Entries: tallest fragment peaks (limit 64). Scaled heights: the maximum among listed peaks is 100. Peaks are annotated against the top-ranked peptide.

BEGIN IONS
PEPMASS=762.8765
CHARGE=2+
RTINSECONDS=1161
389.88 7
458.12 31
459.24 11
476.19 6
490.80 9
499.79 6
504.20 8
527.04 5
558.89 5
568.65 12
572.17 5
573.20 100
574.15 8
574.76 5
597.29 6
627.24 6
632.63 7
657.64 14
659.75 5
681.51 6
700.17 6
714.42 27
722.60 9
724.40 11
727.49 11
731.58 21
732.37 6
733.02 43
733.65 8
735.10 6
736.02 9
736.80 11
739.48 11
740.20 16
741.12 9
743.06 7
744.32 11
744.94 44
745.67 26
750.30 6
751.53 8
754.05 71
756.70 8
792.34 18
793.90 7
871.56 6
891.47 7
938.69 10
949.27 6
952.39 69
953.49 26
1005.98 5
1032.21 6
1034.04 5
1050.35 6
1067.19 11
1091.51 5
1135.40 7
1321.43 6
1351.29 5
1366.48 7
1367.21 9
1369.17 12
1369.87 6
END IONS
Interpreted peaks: b3 = 573.20 | p-H2O^2+ = 754.05 | y8 = 952.39 | b4 = 733.02 | b2 = 458.12 | y8 13C = 953.49 | y7 = 792.34 | y9 = 1067.19 | b2 13C = 459.24 | b3 13C = 574.15 | b8 = 1135.40 | y9-NH3 = 1050.35 | y4 = 527.04
Potential peptides:
  [TMT6plex]-LDDC[Carbamidomethyl]PPAHTNR, 85%
  none of these, 15%
Elemental formula: C60[13C]4H102N19[15N]O21S | Precursor error: +2.0 ppm | Neutral mass: 1523.738 Da | Order not shown by the fragments: L1-D2, P5-A7, T9-R11

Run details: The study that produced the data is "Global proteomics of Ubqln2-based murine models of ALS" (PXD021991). The study's record names Homo sapiens and Mus musculus. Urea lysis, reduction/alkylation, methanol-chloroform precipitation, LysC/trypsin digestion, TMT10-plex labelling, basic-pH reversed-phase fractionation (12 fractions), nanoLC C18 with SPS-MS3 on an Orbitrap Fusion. Recorded for this sample: material: hippocampus; tmt channels: Ubqln2 knockout and wild type littermates mixed; method: TMT10-plex SPS-MS3, Orbitrap Fusion; fraction: 7. The protease used was trypsin. Tandem mass spectra were obtained by CID. Fragment tolerance: 0.5 m/z.